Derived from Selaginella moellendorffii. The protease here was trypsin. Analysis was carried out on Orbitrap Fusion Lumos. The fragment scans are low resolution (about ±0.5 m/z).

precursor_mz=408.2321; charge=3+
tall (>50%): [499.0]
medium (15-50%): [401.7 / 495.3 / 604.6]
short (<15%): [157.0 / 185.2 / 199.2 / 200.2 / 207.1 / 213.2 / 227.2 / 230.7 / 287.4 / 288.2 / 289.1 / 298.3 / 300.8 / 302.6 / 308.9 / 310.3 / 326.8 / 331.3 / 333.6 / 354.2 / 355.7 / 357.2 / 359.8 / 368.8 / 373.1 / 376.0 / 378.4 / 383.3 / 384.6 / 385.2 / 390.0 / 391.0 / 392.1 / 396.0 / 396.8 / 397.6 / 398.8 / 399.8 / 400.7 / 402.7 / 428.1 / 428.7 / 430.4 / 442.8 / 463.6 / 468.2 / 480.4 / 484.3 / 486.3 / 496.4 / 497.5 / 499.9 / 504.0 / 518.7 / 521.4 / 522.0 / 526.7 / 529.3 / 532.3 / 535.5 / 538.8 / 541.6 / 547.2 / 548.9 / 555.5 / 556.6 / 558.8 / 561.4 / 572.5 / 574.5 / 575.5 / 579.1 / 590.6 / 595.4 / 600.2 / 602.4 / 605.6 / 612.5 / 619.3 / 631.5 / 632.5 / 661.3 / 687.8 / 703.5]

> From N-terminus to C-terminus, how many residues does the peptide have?
12 residues in total.

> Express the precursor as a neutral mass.
Mass (neutral) 1221.674 Da, computed as (m/z − 1.00728) × 3.

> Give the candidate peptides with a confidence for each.
#1 LLAAVSEHPSAK	0.95

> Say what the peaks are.
499.0  y10^2
227.2  b2
199.2  a2
378.4  y7^2
521.4  y5-H2O

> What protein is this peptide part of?
glutathione transferase (SELMODRAFT_78973, D8QUY2), residues 191 to 202; the same sequence is also encoded elsewhere (other genes: 1).

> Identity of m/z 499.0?
m/z 499.0 = y10^2; the last 10 residues (AAVSEHPSAK), charge 2+.

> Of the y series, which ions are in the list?
y7 and y10.

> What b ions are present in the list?
b2.